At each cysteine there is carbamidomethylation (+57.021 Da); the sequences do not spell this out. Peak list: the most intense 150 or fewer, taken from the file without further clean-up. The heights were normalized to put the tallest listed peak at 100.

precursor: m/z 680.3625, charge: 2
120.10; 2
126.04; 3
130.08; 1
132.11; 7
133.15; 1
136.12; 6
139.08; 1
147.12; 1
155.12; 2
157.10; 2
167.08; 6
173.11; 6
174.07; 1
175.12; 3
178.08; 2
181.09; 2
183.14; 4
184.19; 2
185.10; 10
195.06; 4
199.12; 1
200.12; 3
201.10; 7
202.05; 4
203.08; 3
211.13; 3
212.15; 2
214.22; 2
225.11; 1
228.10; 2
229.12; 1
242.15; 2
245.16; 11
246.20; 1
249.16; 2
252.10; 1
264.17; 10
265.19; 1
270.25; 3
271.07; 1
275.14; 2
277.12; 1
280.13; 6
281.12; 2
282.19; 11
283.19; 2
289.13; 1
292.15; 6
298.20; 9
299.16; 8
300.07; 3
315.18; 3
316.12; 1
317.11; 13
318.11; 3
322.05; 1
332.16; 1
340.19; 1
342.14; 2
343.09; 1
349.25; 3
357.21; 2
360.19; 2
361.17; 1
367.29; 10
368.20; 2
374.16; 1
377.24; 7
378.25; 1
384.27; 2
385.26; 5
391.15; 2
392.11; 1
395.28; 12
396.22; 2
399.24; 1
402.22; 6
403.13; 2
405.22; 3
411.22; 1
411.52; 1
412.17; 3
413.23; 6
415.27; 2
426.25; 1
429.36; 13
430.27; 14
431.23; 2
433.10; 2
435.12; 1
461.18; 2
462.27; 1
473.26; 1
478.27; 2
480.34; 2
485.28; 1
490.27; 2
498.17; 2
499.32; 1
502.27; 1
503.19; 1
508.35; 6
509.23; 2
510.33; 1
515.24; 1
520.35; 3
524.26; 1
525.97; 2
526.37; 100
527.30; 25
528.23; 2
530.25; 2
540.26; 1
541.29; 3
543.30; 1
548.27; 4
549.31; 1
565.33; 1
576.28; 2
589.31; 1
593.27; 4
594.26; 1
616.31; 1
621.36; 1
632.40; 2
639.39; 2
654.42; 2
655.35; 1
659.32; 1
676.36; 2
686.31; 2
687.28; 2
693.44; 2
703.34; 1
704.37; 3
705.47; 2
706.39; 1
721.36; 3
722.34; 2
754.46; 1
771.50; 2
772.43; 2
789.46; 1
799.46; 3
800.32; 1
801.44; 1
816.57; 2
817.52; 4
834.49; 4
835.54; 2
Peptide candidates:
  MLLAPQNRSSSR 0.90
Calculated monoisotopic mass: 1358.7089 Da; Matched intensity: 31%; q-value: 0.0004
Annotation: b5+ (526.37), b5+ M+1 (527.30), b4+ (429.36), b2+ (245.16), b5-H2O+ (508.35), y7+ (834.49), y1+ (175.12), y3+ (349.25), y7+ M+1 (835.54), b6+ (654.42), b5-H2O+ M+1 (509.23)

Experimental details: The digesting enzyme was trypsin. Ion dissociation was performed by HCD. Fragments were measured at unit resolution, so match them within 0.5 m/z.